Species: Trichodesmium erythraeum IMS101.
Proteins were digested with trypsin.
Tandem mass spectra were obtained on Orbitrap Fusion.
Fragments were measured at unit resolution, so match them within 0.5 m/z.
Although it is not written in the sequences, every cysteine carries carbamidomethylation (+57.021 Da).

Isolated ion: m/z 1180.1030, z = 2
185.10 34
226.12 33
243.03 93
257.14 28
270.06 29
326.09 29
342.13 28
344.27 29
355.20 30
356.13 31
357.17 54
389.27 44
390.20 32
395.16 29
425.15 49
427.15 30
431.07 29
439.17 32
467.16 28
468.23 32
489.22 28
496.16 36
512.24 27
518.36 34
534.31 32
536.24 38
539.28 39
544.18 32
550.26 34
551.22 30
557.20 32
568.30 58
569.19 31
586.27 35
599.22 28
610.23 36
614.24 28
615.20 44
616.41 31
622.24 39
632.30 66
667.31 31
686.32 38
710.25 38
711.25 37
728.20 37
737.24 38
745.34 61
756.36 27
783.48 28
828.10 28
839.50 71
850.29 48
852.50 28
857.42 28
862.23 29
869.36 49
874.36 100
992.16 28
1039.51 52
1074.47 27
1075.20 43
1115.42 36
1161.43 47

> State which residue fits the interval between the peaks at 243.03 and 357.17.
With a residue mass of 114.04, asparagine (N) matches the gap of 114.14.

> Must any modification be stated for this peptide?
None to report.

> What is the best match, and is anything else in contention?
ELNQTVLAEVTSTVELNENQK - very high

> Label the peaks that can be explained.
y_3 389.27 | y_4 518.36 | y_5 632.30 | y_6 745.34 | y_7 874.36 | y_9 1074.47 | y_10 1161.43 | b_2 243.03 | b_3 357.17 | b_5 586.27 | b_8 869.36 | y_2-H2O 257.14 | y_5-H2O 614.24 | y_7-NH3 857.42 | b_4-H2O 467.16 | b_5-H2O 568.30 | b_6-H2O 667.31 | b_8-NH3 852.50

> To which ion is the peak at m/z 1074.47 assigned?
At m/z 1074.47 the ion is y_9, which denotes the last 9 residues (TVELNENQK), charge 1+.

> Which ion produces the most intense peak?
The ion at m/z 874.36 is y_7, corresponding to the last 7 residues (ELNENQK), charge 1+.

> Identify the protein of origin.
ATP synthase subunit delta (atpH, Q112Z5), residues 105 to 125.

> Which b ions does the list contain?
b2, b3, b5 and b8.